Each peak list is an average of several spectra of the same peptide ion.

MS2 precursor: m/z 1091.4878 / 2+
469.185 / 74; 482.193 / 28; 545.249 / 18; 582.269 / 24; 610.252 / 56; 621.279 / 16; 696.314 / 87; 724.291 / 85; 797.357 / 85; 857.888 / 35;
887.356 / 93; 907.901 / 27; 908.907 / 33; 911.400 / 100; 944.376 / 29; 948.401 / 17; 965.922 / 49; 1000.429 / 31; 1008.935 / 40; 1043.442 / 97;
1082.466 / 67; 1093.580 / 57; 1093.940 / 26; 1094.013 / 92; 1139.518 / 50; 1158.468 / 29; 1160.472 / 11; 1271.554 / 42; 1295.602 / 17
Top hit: HASGEGANYGVDINTGGITDSF (0.99)
Modifications: none
Molecular formula: C92H136N26O36
Monoisotopic mass: 2180.9611 Da
Fragment matches:
469.185: y4
482.193: b5
582.269: y5
610.252: b7
621.279: y6-H2O
696.314: y7
724.291: b8
797.357: y8
887.356: b9
907.901: b19^2
911.400: y9
944.376: b10
1000.429: b21-NH3^2
1008.935: b21^2
1043.442: b11
1082.466: precursor-H2O^2
1139.518: y11
1158.468: b12
1271.554: b13
1295.602: y13

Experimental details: Species sampled: Zea mays. The peptide ions were fragmented by CID.